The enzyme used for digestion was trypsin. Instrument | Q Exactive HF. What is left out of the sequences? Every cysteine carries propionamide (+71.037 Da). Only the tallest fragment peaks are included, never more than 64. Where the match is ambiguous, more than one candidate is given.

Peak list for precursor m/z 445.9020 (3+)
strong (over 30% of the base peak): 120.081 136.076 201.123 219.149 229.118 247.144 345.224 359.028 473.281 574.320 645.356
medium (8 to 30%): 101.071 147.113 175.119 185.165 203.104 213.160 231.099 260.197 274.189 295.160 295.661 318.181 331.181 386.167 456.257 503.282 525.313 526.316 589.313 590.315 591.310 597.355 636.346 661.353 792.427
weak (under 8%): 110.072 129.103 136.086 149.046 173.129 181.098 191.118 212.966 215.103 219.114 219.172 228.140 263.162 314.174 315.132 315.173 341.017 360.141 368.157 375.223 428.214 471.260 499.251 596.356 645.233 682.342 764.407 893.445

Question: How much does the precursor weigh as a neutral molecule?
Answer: Multiplying (m/z − 1.00728) by 3 gives a neutral mass of 1334.684 Da.

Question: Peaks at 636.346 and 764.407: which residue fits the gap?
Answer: The gap comes to 128.061. The residue that fits is glutamine (Q), residue mass 128.059.

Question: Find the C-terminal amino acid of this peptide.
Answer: That is arginine (R).

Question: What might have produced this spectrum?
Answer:
* VLTEEQYQAVR, almost certain, 99%

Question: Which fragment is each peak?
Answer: 175.119 is y1 | 274.189 is y2 | 345.224 is y3 | 473.281 is y4 | 636.346 is y5 | 764.407 is y6 | 893.445 is y7 | 213.160 is b2 | 456.257 is y4-NH3 | 682.342 is b6-H2O | 185.165 is a2 | 360.141 is TEE internal | 101.071 is Q immonium | 136.076 is Y immonium
Probably mixed in: VFAAGADIK (2+), giving 147.113 is y1 | 247.144 is b2 | 260.197 is y2 | 318.181 is b3 | 375.223 is y3 | 503.282 is y5 | 574.320 is y6 | 645.356 is y7 | 792.427 is y8